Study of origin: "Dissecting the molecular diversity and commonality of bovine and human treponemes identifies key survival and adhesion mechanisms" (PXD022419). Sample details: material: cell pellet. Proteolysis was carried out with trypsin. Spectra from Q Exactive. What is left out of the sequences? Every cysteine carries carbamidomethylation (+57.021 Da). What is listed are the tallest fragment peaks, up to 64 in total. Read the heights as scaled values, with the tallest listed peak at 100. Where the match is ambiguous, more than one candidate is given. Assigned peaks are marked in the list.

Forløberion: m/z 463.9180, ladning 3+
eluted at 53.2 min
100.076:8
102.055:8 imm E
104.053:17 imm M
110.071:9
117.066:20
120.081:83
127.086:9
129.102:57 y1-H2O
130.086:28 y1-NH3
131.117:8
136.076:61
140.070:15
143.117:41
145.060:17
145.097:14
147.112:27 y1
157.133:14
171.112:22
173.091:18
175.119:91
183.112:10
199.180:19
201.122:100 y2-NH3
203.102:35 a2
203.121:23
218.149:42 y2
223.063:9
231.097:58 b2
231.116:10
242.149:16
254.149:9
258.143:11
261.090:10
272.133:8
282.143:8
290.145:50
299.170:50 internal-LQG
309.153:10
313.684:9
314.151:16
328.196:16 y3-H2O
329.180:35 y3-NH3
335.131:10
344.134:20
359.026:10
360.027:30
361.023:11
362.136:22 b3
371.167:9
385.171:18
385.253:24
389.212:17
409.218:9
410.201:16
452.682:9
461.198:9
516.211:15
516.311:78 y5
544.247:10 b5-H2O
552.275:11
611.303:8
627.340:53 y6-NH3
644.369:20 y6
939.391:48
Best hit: TEMVTALQGLQAK
Certainty: secure
Mass error: -0.8 ppm; Intensity explained: 42%; Bonds covered: 6 of 12; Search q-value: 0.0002; Residues whose order the peaks leave open: T1-E2, V4-L7, G9-Q11